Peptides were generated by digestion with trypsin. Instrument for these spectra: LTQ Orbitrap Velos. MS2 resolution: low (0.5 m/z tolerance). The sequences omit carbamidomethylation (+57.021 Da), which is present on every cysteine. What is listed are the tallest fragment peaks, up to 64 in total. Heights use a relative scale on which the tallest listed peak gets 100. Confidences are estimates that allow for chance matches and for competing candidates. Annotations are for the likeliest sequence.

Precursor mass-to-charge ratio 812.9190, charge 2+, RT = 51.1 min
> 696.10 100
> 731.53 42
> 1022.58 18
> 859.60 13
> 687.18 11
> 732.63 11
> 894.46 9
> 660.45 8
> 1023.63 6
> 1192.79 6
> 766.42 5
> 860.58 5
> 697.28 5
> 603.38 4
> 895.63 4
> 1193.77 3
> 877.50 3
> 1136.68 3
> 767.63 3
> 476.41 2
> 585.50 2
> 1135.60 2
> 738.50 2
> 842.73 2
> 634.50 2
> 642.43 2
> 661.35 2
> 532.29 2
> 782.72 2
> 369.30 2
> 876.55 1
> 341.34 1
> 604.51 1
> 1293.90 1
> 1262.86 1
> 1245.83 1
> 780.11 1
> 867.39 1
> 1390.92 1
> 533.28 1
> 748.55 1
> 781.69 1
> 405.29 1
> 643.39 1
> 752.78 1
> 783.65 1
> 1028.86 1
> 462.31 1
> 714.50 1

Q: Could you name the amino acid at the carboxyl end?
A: Arginine, written R.

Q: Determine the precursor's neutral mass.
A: Multiplying (m/z − 1.00728) by 2 gives a neutral mass of 1623.823 Da.

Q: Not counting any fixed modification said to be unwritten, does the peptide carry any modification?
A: Modifications to report: none.

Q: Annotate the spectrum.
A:
m/z 476.41: y4
m/z 585.50: b6-H2O
m/z 603.38: b6
m/z 604.51: b6 iso1
m/z 687.18: y13-H2O 2+
m/z 696.10: y13 2+
m/z 731.53: y7
m/z 732.63: y7 iso1
m/z 738.50: a7
m/z 766.42: b7
m/z 859.60: y8
m/z 860.58: y8 iso1
m/z 877.50: b8-NH3
m/z 894.46: b8
m/z 895.63: b8 iso1
m/z 1022.58: y9
m/z 1023.63: y9 iso1
m/z 1135.60: y10
m/z 1192.79: y11
m/z 1193.77: y11 iso1

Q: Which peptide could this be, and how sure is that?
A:
- YAPTGLYQPGTITSR (confidence 0.99)